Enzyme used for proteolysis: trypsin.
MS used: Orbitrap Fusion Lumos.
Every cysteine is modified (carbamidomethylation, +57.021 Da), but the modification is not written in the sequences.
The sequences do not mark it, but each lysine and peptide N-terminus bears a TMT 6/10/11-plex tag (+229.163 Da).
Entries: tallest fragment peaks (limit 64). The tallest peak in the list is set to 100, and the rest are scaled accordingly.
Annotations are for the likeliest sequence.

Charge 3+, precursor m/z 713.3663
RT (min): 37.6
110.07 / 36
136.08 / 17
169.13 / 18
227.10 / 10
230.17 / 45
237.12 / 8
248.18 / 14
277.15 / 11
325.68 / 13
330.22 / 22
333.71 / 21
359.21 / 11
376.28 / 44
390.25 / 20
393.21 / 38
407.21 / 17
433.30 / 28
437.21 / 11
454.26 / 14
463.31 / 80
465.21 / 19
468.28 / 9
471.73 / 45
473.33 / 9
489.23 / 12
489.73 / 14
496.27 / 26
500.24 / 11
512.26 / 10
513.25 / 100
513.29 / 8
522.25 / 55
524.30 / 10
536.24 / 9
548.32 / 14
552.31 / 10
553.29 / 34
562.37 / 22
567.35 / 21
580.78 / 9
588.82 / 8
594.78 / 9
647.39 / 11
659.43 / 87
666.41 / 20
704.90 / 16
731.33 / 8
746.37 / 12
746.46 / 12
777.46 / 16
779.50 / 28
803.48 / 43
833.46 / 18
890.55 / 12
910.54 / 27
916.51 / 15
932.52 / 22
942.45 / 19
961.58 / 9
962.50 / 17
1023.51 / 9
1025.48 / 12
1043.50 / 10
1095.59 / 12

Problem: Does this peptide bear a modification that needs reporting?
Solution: None.

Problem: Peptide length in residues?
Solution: A total of 15 residues.

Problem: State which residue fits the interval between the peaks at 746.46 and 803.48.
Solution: Delta = 57.02; match: glycine (G) (residue mass 57.02).

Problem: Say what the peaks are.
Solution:
376.28 → y_1+ +K
463.31 → y_2+ +S
562.37 → y_3+ +V
659.43 → y_4+ +P
330.22 → y_4++
746.46 → y_5+ +S
803.48 → y_6+ +G
932.52 → y_7+ +E
1095.59 → y_8+ +Y
359.21 → b_1+ +E
496.27 → b_2+ +H
553.29 → b_3+ +G
277.15 → b_3++
325.68 → b_4++ +P
407.21 → b_5++ +Y
942.45 → b_6+ +E
471.73 → b_6++
1043.50 → b_7+ +T
522.25 → b_7++
1025.48 → b_7-H2O+
513.25 → b_7-H2O++
594.78 → b_8-H2O++
731.33 → b_11-H2O++
468.28 → a_2+
110.07 → imm(H)
136.08 → imm(Y)
230.17 → cleaved tag

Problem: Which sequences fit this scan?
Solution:
- EHGPYETYEGSPVSK 0.99

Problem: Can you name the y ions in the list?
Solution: y1, y2, y3, y4, y5, y6, y7 and y8.

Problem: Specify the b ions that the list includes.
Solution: b1, b2, b3, b4, b5, b6 and b7.

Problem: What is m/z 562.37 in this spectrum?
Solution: The peak at m/z 562.37 belongs to y_3+, i.e. the last 3 residues (VSK), charge 1+.

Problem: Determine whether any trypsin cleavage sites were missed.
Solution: No missed cleavages.